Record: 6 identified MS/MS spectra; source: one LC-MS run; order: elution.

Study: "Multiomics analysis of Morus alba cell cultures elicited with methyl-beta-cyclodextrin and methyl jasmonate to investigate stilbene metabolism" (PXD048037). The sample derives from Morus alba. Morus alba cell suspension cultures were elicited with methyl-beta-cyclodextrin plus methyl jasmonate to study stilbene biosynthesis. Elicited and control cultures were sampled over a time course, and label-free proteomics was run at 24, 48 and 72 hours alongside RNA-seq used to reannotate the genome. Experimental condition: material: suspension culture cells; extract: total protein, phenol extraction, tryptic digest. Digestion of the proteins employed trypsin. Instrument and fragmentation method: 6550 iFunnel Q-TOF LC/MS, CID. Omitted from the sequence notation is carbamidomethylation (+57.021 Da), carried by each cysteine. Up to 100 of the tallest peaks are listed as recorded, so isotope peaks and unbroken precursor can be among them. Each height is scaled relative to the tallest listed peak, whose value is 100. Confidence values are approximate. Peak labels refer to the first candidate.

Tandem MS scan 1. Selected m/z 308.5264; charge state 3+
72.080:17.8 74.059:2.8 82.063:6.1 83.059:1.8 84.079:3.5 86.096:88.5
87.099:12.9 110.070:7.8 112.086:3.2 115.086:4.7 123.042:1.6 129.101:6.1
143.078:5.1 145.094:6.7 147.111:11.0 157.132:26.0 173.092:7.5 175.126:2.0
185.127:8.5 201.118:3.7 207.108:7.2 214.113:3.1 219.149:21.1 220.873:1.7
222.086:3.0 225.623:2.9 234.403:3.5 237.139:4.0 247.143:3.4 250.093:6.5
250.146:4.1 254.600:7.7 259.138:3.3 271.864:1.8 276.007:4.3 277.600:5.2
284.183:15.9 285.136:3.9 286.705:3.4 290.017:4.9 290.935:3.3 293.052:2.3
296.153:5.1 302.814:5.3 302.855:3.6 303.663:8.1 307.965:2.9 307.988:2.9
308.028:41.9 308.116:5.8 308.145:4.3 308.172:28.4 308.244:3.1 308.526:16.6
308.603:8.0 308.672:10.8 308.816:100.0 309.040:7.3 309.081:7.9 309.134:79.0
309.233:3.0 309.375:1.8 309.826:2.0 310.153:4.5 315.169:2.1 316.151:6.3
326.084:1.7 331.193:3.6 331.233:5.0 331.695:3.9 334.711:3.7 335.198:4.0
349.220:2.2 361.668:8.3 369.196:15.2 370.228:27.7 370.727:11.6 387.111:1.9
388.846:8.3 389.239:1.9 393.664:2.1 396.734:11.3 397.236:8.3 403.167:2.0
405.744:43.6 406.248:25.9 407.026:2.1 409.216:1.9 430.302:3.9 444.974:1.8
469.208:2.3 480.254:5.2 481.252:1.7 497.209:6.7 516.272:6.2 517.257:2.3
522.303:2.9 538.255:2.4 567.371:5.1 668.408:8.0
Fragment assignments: 147.111 = y1+ | 74.059 = y1++ | 331.233 = y3+ | 430.302 = y4+ | 567.371 = y5+ | 284.183 = y5++ | 668.408 = y6+ | 334.711 = y6++ | 370.228 = y7++ | 405.744 = y8++ | 185.127 = b2+ | 389.239 = b8++ | 129.101 = y1-H2O+ | 396.734 = y8-H2O++ | 157.132 = a2+ | 302.855 = prec-NH3+++ | 308.526 = prec+++ | 173.092 = internal-AT | 308.172 = internal-HVA | 409.216 = internal-ATHV | 72.080 = imm. V | 84.079 = imm. K-NH3 | 86.096 = imm. L/I | 110.070 = imm. H | 87.099 = imm. L/I isotope | 370.727 = y7++ isotope | 397.236 = y8-H2O++ isotope | 406.248 = y8++ isotope
Proposed peptide: LAATHVALK (firm)
Calculated mass: 922.5600 Da
Precursor mass error: -2.8 ppm
Order not shown by the fragments: A7-L8

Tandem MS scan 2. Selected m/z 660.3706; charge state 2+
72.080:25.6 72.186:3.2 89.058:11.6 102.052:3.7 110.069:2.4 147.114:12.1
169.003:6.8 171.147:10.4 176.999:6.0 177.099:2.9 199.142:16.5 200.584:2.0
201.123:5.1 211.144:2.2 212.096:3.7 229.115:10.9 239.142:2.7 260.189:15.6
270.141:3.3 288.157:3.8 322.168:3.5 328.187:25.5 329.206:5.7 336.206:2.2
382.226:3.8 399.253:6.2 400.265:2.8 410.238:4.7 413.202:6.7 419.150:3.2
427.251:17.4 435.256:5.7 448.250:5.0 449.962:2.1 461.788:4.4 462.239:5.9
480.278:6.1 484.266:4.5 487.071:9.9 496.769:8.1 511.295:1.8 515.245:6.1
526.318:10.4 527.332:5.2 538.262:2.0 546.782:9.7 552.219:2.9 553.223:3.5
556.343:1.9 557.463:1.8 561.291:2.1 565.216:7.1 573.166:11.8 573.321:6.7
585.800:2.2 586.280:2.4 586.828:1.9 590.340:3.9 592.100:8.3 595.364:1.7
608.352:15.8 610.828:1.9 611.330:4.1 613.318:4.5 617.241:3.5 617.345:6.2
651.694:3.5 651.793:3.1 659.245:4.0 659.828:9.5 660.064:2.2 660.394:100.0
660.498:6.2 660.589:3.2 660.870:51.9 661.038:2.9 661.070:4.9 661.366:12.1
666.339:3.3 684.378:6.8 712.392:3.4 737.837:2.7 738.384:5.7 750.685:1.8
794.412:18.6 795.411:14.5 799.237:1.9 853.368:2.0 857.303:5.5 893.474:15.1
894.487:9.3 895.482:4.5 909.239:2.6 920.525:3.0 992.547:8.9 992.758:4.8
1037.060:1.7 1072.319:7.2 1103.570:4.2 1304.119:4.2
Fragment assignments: 147.114 = y1+ | 511.295 = y5+ | 608.352 = y6+ | 794.412 = y8+ | 893.474 = y9+ | 992.547 = y10+ | 496.769 = y10++ | 561.291 = y11++ | 610.828 = y12++ | 199.142 = b2+ | 328.187 = b3+ | 427.251 = b4+ | 526.318 = b5+ | 712.392 = b7+ | 1103.570 = y11-H2O+ | 171.147 = a2+ | 72.080 = imm. V | 110.069 = imm. H | 795.411 = y8+ isotope
Proposed peptide: VVEVVGEPAGVHK (firm)
Calculated mass: 1318.7245 Da
Precursor mass error: +1.6 ppm
Order not shown by the fragments: G6-E7, A9-H12

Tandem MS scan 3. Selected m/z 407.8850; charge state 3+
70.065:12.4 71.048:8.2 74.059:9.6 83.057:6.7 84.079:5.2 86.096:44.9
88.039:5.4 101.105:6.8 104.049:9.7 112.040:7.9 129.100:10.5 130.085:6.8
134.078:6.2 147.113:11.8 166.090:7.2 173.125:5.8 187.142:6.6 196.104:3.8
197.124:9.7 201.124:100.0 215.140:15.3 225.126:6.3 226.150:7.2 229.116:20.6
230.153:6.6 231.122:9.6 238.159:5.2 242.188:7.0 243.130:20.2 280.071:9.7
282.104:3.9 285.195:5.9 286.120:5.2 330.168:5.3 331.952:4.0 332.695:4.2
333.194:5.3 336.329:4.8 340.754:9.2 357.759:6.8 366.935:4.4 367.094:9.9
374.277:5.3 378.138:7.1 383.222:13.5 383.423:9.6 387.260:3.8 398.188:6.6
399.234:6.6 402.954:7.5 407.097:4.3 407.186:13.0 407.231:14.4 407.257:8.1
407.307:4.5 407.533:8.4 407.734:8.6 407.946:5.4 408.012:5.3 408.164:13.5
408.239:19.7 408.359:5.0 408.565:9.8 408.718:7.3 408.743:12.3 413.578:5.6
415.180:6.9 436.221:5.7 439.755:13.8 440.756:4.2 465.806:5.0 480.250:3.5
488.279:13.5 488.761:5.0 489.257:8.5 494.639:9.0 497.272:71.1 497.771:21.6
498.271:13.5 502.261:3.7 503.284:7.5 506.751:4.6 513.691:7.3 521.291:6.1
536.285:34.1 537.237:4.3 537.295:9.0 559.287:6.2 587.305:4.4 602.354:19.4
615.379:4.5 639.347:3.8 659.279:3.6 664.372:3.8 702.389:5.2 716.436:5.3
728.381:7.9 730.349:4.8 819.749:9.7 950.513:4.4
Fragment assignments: 536.285 = y4+ | 664.372 = y5+ | 332.695 = y5++ | 383.222 = y6++ | 439.755 = y7++ | 497.272 = y8++ | 229.116 = b2+ | 488.761 = y8-NH3++ | 88.039 = a1+ | 201.124 = a2+ | 330.168 = internal-DLT | 70.065 = imm. P | 74.059 = imm. T | 86.096 = imm. L/I | 497.771 = y8++ isotope | 498.271 = y8++ 2nd isotope
Proposed peptide: DLDLTKPTYR (good)
Calculated mass: 1220.6401 Da
Precursor mass error: -5.7 ppm
Order not shown by the fragments: D1-L2, P7-R10

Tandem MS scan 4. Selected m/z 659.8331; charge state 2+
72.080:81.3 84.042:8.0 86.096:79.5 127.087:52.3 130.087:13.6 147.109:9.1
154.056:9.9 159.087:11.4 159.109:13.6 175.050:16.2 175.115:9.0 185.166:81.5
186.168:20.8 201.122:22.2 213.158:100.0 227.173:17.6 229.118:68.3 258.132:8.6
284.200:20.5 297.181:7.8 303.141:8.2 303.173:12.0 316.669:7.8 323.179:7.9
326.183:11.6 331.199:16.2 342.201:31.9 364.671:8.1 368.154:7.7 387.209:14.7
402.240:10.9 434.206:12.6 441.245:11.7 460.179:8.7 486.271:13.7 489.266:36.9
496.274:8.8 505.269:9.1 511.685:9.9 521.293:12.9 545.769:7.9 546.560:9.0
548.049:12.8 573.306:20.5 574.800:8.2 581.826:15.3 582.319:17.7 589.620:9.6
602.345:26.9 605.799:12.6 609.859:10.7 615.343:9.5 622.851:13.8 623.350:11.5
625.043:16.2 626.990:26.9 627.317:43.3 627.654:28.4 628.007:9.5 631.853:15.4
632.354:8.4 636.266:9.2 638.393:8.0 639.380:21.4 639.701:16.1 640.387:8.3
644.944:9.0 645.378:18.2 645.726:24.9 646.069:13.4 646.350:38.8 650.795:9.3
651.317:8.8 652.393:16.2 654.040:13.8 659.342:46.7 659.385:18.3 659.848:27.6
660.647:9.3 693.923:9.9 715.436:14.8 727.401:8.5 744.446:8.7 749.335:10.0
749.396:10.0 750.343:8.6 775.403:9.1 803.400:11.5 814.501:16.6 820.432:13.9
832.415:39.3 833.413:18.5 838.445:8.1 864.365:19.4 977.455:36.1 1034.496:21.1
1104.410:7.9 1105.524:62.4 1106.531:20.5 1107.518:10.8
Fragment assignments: 175.115 = y1+ | 505.269 = y5+ | 749.335 = y7+ | 864.365 = y8+ | 977.455 = y9+ | 545.769 = y10++ | 229.118 = b2+ | 342.201 = b3+ | 201.122 = a2+ | 651.317 = prec-NH3++ | 86.096 = imm. L/I | 750.343 = y7+ isotope
Proposed peptide: DLLLDDEAASTR (firm)
Calculated mass: 1317.6412 Da
Precursor mass error: +7.9 ppm
Order not shown by the fragments: D1-L2, D6-E7, A8-T11

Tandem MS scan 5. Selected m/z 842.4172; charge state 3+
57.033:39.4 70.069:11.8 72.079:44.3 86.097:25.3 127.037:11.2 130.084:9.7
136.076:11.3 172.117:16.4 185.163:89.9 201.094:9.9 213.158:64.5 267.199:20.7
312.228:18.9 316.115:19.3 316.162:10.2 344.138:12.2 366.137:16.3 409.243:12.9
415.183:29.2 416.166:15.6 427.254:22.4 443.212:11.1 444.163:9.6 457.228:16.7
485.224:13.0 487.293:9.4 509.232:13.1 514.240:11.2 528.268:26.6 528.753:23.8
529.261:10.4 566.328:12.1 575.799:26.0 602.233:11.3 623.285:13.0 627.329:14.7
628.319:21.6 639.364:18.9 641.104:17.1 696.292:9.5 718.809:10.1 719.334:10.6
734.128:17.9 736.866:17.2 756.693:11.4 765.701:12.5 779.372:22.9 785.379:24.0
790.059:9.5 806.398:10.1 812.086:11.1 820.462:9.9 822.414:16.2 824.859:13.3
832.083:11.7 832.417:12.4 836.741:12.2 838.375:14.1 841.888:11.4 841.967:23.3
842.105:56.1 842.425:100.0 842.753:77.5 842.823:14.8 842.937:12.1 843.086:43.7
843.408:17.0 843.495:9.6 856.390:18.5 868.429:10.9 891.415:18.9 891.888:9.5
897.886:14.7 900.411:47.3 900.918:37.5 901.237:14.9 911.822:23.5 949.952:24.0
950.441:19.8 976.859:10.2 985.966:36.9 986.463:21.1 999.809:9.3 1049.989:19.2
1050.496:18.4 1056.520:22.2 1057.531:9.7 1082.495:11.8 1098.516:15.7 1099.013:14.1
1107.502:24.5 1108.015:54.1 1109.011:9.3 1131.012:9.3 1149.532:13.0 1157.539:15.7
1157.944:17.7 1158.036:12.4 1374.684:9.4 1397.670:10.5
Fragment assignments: 719.334 = y6+ | 856.390 = y7+ | 1056.520 = y9+ | 528.753 = y9++ | 900.411 = y16++ | 949.952 = y17++ | 1049.989 = y19++ | 1107.502 = y20++ | 213.158 = b2+ | 312.228 = b3+ | 427.254 = b4+ | 627.329 = b6+ | 130.084 = y1-NH3+ | 838.375 = y7-H2O+ | 891.415 = y16-H2O++ | 891.888 = y16-NH3++ | 409.243 = b4-H2O+ | 185.163 = a2+ | 836.741 = prec-NH3+++ | 316.115 = internal-DEA | 415.183 = internal-VDEA | 443.212 = internal-VVDE | 72.079 = imm. V | 86.097 = imm. L/I | 900.918 = y16++ isotope | 1050.496 = y19++ isotope | 1057.531 = y9+ isotope
Proposed peptide: LVVDEAVNDDNSVVSLHPNTMEK (good)
Calculated mass: 2524.2115 Da
Precursor mass error: +7.2 ppm
Order not shown by the fragments: L1-V2, E5-A6, N8-V14, S15-L16, P18-K23

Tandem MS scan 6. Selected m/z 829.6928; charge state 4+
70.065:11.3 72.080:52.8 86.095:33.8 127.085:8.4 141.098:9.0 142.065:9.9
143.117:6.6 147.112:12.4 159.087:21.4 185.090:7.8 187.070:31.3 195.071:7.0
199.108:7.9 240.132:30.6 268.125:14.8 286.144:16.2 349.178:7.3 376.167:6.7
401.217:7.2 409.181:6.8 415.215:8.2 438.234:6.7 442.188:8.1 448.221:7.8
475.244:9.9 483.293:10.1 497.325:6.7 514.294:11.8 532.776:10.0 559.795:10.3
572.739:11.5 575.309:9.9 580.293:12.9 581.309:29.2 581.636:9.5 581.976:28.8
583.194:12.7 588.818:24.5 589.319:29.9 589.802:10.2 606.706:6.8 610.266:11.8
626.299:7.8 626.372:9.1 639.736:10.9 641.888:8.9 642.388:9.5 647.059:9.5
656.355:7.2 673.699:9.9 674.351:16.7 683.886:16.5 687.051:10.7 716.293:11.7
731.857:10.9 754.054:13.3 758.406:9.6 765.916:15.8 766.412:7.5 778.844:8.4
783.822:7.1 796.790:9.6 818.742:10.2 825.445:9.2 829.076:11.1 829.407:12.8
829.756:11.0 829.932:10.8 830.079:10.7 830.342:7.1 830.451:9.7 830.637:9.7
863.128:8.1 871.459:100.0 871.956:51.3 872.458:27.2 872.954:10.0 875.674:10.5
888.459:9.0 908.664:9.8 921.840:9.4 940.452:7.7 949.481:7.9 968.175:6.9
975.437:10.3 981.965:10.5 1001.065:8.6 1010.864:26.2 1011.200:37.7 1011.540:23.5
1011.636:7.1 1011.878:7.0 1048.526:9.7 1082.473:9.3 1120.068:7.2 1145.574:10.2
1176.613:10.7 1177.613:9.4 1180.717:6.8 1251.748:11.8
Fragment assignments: 514.294 = y4+ | 642.388 = y5+ | 1180.717 = y10+ | 1251.748 = y11+ | 626.372 = y11++ | 683.886 = y12++ | 871.459 = y15++ | 581.309 = y15+++ | 1010.864 = y27+++ | 758.406 = y27++++ | 187.070 = b2+ | 286.144 = b3+ | 1048.526 = b11+ | 674.351 = b13++ | 483.293 = y8-NH3++ | 268.125 = b3-H2O+ | 825.445 = prec-NH3++++ | 70.065 = imm. P | 72.080 = imm. V | 86.095 = imm. L/I | 871.956 = y15++ isotope | 872.458 = y15++ 2nd isotope | 872.954 = y15++ 3rd isotope | 1011.200 = y27+++ isotope | 1011.540 = y27+++ 2nd isotope | 1011.878 = y27+++ 3rd isotope
Proposed peptide: EGVPTAVSHGLWLNIPDYDAPTQLVKPLER (good)
Calculated mass: 3314.7299 Da
Precursor mass error: +3.7 ppm
Order not shown by the fragments: E1-G2, P4-L11, W12-L13, N14-I15, P16-Y18, P21-V25, P27-R30